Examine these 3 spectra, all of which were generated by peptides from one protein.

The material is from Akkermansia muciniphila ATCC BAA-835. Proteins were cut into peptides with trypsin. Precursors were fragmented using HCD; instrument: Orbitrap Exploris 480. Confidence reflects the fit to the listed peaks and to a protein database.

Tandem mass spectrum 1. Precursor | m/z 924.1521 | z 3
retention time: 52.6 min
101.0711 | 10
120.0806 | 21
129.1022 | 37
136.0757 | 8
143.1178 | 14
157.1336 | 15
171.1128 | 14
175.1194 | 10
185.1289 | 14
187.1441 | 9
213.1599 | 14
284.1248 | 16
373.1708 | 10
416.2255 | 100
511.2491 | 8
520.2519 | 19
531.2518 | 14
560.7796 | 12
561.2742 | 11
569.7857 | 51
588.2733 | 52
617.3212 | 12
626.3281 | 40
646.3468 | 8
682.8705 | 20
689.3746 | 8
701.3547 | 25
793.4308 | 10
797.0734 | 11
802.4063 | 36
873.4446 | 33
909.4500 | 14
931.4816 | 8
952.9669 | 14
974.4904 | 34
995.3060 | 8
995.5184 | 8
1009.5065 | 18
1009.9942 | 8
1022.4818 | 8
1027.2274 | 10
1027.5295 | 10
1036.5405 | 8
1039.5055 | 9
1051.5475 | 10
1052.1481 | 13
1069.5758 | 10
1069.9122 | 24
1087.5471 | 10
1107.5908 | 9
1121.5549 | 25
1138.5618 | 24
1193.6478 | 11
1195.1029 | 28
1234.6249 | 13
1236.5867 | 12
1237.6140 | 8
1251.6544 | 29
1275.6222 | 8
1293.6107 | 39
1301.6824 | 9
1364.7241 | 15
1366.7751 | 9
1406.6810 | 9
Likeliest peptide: QFQELGHQAVLLIGDFTATIGDPSGR - fairly confident, 90%
Peaks accounted for: 175.1194 y1+; 416.2255 y4+; 531.2518 y5+; 588.2733 y6+; 701.3547 y7+; 802.4063 y8+; 873.4446 y9+; 974.4904 y10+; 1121.5549 y11+; 1236.5867 y12+; 1293.6107 y13+; 1406.6810 y14+; 1039.5055 b9+; 520.2519 b9++; 1138.5618 b10+; 569.7857 b10++; 1251.6544 b11+; 626.3281 b11++; 1364.7241 b12+; 682.8705 b12++; 1022.4818 b9-NH3+; 511.2491 b9-H2O++; 560.7796 b10-H2O++; 1234.6249 b11-NH3+; 617.3212 b11-H2O++; 101.0711 a1+; 143.1178 LG-CO internal; 171.1128 LG internal; 213.1599 VL internal; 120.0806 F immonium

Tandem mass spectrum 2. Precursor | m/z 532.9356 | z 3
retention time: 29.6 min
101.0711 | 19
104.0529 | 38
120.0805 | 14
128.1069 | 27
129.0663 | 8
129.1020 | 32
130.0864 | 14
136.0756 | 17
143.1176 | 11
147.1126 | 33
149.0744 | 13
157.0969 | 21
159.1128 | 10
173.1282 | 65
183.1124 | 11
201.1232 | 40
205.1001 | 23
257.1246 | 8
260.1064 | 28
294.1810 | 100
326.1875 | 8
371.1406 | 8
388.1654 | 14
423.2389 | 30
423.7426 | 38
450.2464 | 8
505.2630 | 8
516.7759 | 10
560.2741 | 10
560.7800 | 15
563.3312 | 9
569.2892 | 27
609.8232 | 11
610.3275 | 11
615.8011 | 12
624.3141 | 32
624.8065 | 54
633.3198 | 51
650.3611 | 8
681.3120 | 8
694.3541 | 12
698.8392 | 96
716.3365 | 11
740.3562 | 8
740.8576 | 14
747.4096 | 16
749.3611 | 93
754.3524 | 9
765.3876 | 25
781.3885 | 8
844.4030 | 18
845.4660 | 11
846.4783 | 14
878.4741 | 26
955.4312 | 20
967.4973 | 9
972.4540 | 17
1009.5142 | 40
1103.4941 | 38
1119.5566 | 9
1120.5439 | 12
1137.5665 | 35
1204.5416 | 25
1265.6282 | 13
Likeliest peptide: VTMQQMLAREDFK - confident, 99%
Peaks accounted for: 147.1126 y1+; 294.1810 y2+; 694.3541 y5+; 765.3876 y6+; 878.4741 y7+; 1009.5142 y8+; 505.2630 y8++; 1137.5665 y9+; 569.2892 y9++; 1265.6282 y10+; 633.3198 y10++; 698.8392 y11++; 749.3611 y12++; 201.1232 b2+; 129.1020 y1-H2O+; 130.0864 y1-NH3+; 1119.5566 y9-H2O+; 1120.5439 y9-NH3+; 560.7800 y9-NH3++; 624.3141 y10-H2O++; 624.8065 y10-NH3++; 740.3562 y12-H2O++; 183.1124 b2-H2O+; 173.1282 a2+; 257.1246 QQ internal; 260.1064 MQ internal; 388.1654 MQQ internal; 101.0711 Q immonium; 104.0529 M immonium; 120.0805 F immonium; 740.8576 y12-H2O++ 13C

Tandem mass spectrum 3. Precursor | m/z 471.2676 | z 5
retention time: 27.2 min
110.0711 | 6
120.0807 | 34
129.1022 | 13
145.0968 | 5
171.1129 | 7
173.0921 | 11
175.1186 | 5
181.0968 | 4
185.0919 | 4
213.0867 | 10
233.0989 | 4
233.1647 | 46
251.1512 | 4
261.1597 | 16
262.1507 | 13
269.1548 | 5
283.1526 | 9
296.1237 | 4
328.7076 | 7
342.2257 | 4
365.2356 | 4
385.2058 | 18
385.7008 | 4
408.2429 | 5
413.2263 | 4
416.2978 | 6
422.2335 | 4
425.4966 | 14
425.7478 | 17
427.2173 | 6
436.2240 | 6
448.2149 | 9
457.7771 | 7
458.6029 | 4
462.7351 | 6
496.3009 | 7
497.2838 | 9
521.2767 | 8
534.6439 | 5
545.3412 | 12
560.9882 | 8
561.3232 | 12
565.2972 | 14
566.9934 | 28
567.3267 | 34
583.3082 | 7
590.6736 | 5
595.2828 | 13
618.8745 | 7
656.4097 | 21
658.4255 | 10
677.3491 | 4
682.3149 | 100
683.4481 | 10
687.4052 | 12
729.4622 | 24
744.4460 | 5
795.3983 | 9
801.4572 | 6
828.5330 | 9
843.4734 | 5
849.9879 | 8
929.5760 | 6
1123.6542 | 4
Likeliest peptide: LGVDPTAPDIHLGHTVAIEKLR - confident, 99%
Peaks accounted for: 175.1186 y1+; 416.2978 y3+; 545.3412 y4+; 658.4255 y5+; 729.4622 y6+; 365.2356 y6++; 828.5330 y7+; 929.5760 y8+; 1123.6542 y10+; 618.8745 y11++; 687.4052 y12++; 458.6029 y12+++; 496.3009 y13+++; 801.4572 y14++; 534.6439 y14+++; 849.9879 y15++; 566.9934 y15+++; 590.6736 y16+++; 171.1129 b2+; 385.2058 b4+; 583.3082 b6+; 565.2972 b6-H2O+; 110.0711 H immonium; 567.3267 y15+++ 13C
Another precursor seems to contribute: FLSFADSR [z=2] - 261.1597 b2+; 262.1507 y2+; 448.2149 y4+; 595.2828 y5+; 682.3149 y6+; 795.3983 y7+

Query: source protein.
Tyrosine--tRNA ligase (Amuc_0140, B2ULU0).

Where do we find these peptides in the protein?
LGVDPTAPDIHLGHTVAIEKLR (37-58), QFQELGHQAVLLIGDFTATIGDPSGR (59-84), VTMQQMLAREDFK (140-152).

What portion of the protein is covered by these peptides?
61 of 393 amino acid residues (16%).